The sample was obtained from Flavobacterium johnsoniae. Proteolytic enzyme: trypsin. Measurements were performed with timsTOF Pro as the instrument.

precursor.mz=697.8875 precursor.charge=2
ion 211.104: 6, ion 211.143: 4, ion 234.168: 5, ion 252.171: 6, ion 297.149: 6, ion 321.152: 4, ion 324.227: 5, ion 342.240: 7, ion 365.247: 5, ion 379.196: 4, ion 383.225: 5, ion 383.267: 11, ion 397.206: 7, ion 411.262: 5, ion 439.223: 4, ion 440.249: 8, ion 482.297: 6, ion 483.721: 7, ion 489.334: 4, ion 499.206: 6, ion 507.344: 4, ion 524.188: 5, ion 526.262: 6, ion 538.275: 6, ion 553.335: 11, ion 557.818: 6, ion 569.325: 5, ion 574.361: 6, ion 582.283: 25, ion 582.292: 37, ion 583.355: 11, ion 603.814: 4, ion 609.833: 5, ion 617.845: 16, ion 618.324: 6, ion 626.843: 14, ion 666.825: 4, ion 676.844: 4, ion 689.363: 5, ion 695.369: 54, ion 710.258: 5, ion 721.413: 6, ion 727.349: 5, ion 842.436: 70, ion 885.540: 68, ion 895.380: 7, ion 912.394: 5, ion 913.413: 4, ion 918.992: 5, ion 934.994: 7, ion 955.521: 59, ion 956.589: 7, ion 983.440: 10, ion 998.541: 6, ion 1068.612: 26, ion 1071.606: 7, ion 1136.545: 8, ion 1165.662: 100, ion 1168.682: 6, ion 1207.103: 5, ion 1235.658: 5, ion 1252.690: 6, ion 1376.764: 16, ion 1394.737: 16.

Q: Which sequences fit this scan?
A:
1. AASPILFLGQYSK | almost certain

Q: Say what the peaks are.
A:
| m/z | ion |
|---|---|
| 211.143 | internal-PI |
| 324.227 | internal-PIL |
| 379.196 | y3-H2O |
| 397.206 | y3 |
| 411.262 | internal-SPIL |
| 440.249 | b5 |
| 553.335 | b6 |
| 582.292 | y5 |
| 617.845 | y11-H2O²⁺ |
| 626.843 | y11²⁺ |
| 689.363 | parent-NH3²⁺ |
| 695.369 | y6 |
| 842.436 | y7 |
| 955.521 | y8 |
| 1068.612 | y9 |
| 1165.662 | y10 |
| 1235.658 | y11-NH3 |
| 1252.690 | y11 |